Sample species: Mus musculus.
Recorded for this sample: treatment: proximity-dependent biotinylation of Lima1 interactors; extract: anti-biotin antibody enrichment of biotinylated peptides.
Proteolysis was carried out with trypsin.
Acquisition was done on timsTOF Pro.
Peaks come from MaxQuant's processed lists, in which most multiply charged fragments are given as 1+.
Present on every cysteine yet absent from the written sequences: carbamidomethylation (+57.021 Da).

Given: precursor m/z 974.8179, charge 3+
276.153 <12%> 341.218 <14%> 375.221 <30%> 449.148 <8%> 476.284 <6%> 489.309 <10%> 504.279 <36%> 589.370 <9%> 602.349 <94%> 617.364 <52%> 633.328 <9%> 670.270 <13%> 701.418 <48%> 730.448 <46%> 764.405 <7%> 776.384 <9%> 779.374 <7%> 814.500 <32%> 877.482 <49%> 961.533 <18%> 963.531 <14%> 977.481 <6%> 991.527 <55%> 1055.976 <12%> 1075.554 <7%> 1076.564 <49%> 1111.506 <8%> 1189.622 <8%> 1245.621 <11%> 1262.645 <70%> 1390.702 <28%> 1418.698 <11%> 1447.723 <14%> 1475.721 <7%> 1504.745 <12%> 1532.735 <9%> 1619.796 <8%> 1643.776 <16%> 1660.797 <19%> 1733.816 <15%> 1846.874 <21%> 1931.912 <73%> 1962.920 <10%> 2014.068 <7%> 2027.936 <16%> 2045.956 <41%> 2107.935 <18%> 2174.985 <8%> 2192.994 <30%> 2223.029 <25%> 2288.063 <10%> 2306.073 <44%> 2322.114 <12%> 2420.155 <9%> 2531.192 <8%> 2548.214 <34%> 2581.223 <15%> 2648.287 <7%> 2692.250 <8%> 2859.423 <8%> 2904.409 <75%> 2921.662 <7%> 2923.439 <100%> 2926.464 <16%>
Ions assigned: 276.153: y2 +EK | 375.221: y3 +V | 602.349: y5 +NI | 701.418: y6 +V | 814.500: y7 +L | 961.533: y8 +M(ox) | 1076.564: y9 +D | 1262.645: y10 +W | 1390.702: y11 +Q | 1447.723: y12 +G | 1504.745: y13 +G | 1733.816: y15 +ND | 1931.912: y17 +PT | 2045.956: y18 +N | 2192.994: y19 +M(ox) | 2306.073: y20 +L | 341.218: b3 +LVQ | 504.279: b4 +Y | 617.364: b5 +L | 730.448: b6 +L | 877.482: b7 +M(ox) | 991.527: b8 +N | 1189.622: b10 +PT | 1418.698: b12 +ND | 1475.721: b13 +G | 1532.735: b14 +G | 1660.797: b15 +Q | 1846.874: b16 +W | 2548.214: b22 | 1245.621: y10-NH3 | 2027.936: y18-H2O | 2174.985: y19-H2O | 2288.063: y20-H2O | 2692.250: y23-H2O | 1643.776: b15-NH3 | 2531.192: b22-NH3 | 476.284: a4 | 589.370: a5 | 963.531: a8 | 449.148: WDM(ox) internal
Call: LVQYLLM(ox)NPTNDGGQWDM(ox)LVNIVEK, confident, 99%
Elemental formula: C129H204N32O41S2 | Theoretical neutral mass: 2921.4303 Da | Share of listed intensity explained: 73% | Residues whose order the peaks leave open: L1-Q3, P9-T10, N11-D12, N21-I22, E24-K25